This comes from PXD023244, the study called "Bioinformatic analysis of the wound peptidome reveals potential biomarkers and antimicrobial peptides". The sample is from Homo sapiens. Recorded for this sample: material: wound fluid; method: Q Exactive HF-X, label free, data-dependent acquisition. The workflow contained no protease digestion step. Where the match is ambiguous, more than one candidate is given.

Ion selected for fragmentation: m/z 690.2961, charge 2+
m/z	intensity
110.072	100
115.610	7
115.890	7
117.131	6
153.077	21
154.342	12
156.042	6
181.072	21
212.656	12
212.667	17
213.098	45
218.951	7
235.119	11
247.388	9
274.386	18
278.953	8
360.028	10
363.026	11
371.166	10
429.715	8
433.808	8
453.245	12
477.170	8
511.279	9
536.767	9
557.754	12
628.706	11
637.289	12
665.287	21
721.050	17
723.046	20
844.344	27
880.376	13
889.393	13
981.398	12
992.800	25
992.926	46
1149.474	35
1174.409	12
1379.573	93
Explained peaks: 213.098 -> y2 +HG, 371.166 -> y4 +SA, 844.344 -> y8, 981.398 -> y9 +H, 665.287 -> b6, 880.376 -> b8 +QS, 1149.474 -> b11-H2O, 637.289 -> a6, 1379.573 -> parent, 110.072 -> immonium H
Match: (pyro)-QVSTHEQSESAHG - confident, 99%
Formula: C55H82N18O24 | Theoretical neutral mass: 1378.5749 Da | Matched intensity: 48% | Bonds covered: 6 of 12 | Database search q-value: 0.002 | Source protein: Filaggrin (FLG, P20930) | Order not shown by the fragments: Q1-T4, Q7-S8, S10-A11, H12-G13